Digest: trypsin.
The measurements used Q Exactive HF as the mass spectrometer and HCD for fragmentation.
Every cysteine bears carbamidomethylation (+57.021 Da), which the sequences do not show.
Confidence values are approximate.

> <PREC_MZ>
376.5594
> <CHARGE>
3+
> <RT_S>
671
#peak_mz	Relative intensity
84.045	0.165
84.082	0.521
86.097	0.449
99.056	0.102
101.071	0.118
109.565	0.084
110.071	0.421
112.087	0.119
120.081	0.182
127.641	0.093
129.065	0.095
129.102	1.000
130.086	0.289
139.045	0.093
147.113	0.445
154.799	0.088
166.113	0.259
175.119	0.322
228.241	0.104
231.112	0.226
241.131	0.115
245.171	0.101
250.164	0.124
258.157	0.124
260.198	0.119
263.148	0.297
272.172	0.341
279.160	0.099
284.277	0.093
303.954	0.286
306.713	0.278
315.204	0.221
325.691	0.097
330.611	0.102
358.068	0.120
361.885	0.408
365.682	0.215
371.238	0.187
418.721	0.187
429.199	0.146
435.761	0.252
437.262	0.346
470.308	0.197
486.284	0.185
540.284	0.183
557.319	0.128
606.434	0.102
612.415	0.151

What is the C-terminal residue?
The residue is arginine (R).

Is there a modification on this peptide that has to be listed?
No reportable modification.

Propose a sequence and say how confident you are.
TRIVTPERR
How sure: 0.99

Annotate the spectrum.
175.119 [y1], 166.113 [y2^2+], 557.319 [y4], 279.160 [y4^2+], 435.761 [y7^2+], 258.157 [b2], 371.238 [b3], 470.308 [b4], 540.284 [y4-17], 241.131 [b2-17], 84.045 [immonium E-18], 86.097 [immonium L/I], 112.087 [immonium R-17]

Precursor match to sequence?
The theoretical value, m/z 376.5596, yields a relative error of -0.6 ppm.

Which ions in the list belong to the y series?
y1, y2, y4 and y7.

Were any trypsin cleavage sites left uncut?
Uncut after R2 and R8; total 2.

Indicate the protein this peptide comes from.
Caveolae-associated protein 4 (Cavin4, A2AMM0), residues 222 to 230.